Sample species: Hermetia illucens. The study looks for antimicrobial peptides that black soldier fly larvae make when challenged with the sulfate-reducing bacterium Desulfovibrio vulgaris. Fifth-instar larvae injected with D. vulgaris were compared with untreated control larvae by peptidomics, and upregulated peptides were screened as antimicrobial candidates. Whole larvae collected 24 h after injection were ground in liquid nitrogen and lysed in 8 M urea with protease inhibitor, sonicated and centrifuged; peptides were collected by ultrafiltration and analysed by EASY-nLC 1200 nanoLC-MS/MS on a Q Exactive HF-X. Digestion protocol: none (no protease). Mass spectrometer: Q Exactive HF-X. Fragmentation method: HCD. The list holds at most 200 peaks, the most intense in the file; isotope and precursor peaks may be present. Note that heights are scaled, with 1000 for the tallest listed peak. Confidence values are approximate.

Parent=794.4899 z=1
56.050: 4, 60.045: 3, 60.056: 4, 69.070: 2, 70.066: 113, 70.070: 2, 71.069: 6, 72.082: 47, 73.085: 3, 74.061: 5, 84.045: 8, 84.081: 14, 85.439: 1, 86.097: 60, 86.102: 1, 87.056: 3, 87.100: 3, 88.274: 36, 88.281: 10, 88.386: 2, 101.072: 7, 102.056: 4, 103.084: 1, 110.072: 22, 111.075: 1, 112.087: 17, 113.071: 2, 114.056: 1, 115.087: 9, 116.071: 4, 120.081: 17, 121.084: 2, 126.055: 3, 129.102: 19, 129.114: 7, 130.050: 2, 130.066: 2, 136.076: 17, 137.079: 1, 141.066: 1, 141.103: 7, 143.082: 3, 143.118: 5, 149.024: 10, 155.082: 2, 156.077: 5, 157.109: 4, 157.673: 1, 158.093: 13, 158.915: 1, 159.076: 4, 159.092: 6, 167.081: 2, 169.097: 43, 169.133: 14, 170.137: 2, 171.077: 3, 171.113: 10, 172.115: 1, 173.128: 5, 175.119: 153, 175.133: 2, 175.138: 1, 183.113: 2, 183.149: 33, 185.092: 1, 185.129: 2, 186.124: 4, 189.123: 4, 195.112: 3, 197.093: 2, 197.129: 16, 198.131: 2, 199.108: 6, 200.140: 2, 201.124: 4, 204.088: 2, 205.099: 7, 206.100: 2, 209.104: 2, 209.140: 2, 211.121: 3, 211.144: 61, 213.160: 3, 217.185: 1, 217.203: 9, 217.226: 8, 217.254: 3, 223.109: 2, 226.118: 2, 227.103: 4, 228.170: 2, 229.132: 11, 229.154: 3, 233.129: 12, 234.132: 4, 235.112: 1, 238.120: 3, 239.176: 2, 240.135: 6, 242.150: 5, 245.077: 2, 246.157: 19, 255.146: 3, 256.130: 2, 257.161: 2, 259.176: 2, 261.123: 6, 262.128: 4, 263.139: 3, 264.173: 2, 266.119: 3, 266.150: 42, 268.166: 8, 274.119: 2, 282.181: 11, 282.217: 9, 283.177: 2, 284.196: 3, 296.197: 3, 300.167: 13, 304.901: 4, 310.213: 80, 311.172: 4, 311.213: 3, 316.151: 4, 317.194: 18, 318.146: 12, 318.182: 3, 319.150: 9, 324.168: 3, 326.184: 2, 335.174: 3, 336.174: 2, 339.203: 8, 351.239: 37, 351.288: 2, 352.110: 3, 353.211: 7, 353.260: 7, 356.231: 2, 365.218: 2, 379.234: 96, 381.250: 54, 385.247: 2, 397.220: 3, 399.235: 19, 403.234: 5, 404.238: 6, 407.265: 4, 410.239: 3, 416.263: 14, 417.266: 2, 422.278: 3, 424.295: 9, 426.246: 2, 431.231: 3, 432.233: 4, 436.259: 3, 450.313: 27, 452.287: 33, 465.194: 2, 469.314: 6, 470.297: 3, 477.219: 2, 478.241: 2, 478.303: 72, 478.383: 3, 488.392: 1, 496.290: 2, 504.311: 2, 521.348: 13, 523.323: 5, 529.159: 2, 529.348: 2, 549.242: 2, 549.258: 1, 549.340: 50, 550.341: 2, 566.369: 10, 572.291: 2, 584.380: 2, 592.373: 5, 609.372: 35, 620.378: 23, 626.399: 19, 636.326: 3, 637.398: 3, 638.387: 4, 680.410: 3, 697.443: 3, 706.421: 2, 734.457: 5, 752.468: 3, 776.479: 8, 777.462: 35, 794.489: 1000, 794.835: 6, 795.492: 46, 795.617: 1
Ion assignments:
* 175.12 = y(1) +R
* 246.16 = y(2) +A
* 317.19 = y(3) +A
* 416.26 = y(4) +V
* 529.35 = y(5) +I
* 626.40 = y(6) +P
* 697.44 = y(7) +A
* 169.10 = b(2) +PA
* 266.15 = b(3) +P
* 379.23 = b(4) +I
* 478.30 = b(5) +V
* 549.34 = b(6) +A
* 620.38 = b(7) +A
* 157.11 = y(1)-H2O
* 399.24 = y(4)-NH3
* 609.37 = y(6)-NH3
* 680.41 = y(7)-NH3
* 141.10 = a(2)
* 351.24 = a(4)
* 521.35 = a(6)
* 776.48 = precursor-H2O
* 777.46 = precursor-NH3
* 794.49 = precursor
* 115.09 = int. AA-CO
* 143.08 = int. AA
* 143.12 = int. VA-CO
* 171.11 = int. VA
* 183.15 = int. PI-CO
* 211.14 = int. PI
* 213.16 = int. IV
* 242.15 = int. VAA
* 282.18 = int. API
* 284.20 = int. IVA
* 310.21 = int. PIV
* 381.25 = int. APIV
* 452.29 = int. PIVAA
* 70.07 = imm. P
* 72.08 = imm. V
* 86.10 = imm. L/I
* 112.09 = imm. R-NH3
* 129.11 = imm. R
* 71.07 = imm. P isotope
* 73.09 = imm. V isotope
* 87.10 = imm. L/I isotope
* 172.12 = int. VA isotope
* 417.27 = y(4) isotope
* 550.34 = b(6) isotope
* 795.49 = precursor isotope
Rank 1: PAPIVAAR (confident)
Modifications: none | Elemental formula: C36H63N11O9 | Calculated mass: 793.4810 Da | Precursor error: +2.0 ppm | Organism: Hermetia illucens | Order not shown by the fragments: none